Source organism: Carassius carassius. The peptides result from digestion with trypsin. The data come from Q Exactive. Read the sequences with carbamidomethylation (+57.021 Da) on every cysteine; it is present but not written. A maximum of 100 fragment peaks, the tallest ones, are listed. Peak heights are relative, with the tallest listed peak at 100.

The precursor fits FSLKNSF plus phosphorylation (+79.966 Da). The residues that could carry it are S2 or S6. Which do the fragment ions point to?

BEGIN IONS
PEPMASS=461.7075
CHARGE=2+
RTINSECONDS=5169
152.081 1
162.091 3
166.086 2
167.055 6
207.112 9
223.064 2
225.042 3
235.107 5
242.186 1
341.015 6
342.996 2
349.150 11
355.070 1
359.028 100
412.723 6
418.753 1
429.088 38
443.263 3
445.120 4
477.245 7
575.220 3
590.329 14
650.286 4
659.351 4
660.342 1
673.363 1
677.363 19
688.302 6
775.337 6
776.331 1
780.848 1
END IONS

What is seen for y4 at 575.220 and y5 at 688.302 fits S6 and does not fit S2. With the modification at S6, the peptide reads FSLKNS[+79.9663]F.

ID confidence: 99%
Peak labels: 677.36 (y6-H3PO4), 590.33 (b5), 349.15 (y3-H3PO4), 207.11 (a2), 477.25 (y4-H3PO4), 775.34 (y6), 688.30 (y5), 235.11 (b2), 659.35 (b6-H3PO4), 575.22 (y4), 443.26 (int. SLKN), 166.09 (y1)